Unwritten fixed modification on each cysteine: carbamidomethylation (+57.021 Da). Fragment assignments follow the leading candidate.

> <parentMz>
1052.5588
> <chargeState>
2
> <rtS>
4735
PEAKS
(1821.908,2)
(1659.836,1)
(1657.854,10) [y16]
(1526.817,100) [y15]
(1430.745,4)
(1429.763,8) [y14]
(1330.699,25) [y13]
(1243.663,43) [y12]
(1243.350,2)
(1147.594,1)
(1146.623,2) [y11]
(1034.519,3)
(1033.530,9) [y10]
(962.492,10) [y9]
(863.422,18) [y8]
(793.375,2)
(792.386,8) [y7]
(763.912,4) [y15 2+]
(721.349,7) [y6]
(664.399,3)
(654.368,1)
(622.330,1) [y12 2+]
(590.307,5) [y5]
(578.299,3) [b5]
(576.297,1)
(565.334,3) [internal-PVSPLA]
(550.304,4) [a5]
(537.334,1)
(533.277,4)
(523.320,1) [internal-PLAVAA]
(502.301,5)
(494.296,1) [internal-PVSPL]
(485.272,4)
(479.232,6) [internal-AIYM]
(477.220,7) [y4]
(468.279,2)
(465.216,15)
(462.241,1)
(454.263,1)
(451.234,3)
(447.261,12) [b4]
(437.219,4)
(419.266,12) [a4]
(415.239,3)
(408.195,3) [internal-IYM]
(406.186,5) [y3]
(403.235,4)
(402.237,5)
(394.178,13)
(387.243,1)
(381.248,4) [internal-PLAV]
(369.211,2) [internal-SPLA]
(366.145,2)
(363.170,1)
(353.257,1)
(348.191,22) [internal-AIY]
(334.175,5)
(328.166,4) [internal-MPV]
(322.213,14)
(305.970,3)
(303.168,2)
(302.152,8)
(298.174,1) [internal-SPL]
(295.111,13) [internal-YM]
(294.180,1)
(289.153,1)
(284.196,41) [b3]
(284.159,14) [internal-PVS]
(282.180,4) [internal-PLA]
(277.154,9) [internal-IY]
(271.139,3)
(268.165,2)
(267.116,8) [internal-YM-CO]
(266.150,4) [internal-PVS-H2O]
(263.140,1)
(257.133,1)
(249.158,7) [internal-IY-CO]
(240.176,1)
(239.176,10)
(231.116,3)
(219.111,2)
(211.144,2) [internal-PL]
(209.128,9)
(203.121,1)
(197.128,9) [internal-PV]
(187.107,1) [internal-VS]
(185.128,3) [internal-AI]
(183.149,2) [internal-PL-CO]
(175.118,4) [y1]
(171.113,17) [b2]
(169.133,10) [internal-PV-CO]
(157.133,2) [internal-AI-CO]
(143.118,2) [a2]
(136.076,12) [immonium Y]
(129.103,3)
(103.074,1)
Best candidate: VAIYMPVSPLAVAAMLACAR (very strong)
Mods: only the fixed ones | Mass error: -0.6 ppm | Cleavages seen: 17 of 19 | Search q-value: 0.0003 | Taxon: Homo sapiens | Observed mass: 2103.103 Da | Order not fixed by the main ion series: V1-A2, C18-A19

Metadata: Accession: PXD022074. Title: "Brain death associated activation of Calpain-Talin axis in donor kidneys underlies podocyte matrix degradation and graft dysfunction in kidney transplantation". Sample origin: Homo sapiens. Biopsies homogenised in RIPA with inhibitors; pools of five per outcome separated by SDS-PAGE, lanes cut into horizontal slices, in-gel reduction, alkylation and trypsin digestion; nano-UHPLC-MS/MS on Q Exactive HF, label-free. The sample: run type: fraction series; material: kidney cortex biopsy, pooled; fraction: gel slice 11. Protease used: trypsin. These spectra were measured on Q Exactive HF.